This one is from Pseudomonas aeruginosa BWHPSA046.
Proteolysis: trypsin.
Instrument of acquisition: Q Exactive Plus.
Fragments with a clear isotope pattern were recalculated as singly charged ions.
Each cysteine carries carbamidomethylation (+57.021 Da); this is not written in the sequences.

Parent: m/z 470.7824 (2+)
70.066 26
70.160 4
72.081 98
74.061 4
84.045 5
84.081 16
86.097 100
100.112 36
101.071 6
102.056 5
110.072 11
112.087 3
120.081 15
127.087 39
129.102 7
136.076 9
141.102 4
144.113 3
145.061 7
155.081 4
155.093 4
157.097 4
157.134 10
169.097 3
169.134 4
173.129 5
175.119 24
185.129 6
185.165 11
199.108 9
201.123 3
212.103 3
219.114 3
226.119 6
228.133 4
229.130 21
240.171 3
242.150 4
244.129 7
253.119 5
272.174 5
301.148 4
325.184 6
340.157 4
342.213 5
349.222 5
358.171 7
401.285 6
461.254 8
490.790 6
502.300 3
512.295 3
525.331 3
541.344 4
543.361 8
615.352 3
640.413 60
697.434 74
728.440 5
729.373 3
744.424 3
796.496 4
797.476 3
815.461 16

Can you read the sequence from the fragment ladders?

With m/z 470.7824 and charge 2+, the precursor has a neutral mass of 939.550 Da.

Take water plus a proton (19.018) as the start and read the y series from the C-terminus:
y1 175.119: +156.101 = R
y3 401.285: +226.166 = perhaps L/I + L/I
y5 543.361: +142.076 = perhaps A + A
y6 640.413: +97.052 = P
y7 697.434: +57.021 = G
y8 796.496: +99.062 = V
Going from the last y ion to the whole peptide (MH+): 144.06 = a gap (could be G + S, in either order)

b series, read from the N-terminus, beginning at a proton (1.007):
b2 145.061: +144.054 = a gap (could be G + S, in either order)
b3 244.129: +99.068 = V
b4 301.148: +57.019 = G

Combined: <144.054>VGP<142.076><226.166>R. These steps give only the mass of each gap.

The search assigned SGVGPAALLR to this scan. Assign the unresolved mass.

144.054: SG, 144.053 by calculation
142.076: AA, 142.074 by calculation
226.166: LL, 226.168 by calculation
The peptide's calculated mass is 939.550 Da.

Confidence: 0.99
Fragment annotation:
| m/z | ion |
|---|---|
| 70.066 | P immonium |
| 72.081 | V immonium |
| 86.097 | L/I immonium |
| 112.087 | R-NH3 immonium |
| 127.087 | int(GP-CO) |
| 129.102 | int(GV-CO) |
| 141.102 | int(PA-CO) |
| 145.061 | b2 |
| 155.081 | int(GP) |
| 157.097 | int(GV) |
| 157.134 | int(AL-CO) |
| 169.097 | int(PA) |
| 175.119 | y1 |
| 185.129 | int(AL) |
| 226.119 | b3-H2O |
| 244.129 | b3 |
| 301.148 | b4 |
| 325.184 | int(VGPA) |
| 349.222 | y7 2+ |
| 401.285 | y3 |
| 543.361 | y5 |
| 640.413 | y6 |
| 697.434 | y7 |
| 796.496 | y8 |